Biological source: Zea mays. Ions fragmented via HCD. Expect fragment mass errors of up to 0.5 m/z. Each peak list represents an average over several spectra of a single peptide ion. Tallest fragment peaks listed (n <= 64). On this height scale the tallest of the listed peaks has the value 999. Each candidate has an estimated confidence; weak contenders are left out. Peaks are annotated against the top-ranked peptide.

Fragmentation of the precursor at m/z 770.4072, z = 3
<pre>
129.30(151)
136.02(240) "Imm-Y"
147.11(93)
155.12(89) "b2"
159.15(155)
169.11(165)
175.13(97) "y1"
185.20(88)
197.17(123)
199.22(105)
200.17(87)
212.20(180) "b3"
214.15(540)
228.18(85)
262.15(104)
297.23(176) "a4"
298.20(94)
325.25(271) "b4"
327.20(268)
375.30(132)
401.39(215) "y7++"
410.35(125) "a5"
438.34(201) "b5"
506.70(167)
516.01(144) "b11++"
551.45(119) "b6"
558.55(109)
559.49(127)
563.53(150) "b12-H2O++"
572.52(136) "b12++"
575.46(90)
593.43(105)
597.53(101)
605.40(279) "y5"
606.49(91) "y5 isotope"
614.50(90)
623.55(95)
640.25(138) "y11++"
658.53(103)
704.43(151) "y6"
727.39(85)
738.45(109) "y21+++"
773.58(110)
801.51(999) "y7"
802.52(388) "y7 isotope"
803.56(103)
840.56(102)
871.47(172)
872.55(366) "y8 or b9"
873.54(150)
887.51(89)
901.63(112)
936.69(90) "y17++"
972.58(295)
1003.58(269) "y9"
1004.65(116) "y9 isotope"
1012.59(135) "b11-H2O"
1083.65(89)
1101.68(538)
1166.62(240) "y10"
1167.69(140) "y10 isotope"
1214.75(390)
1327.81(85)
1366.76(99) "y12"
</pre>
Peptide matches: {"PGGLILPSHASLYMAPVTNSQR": "near certain"}
Calculated mass: 2308.1998 Da
Intensity explained: 51%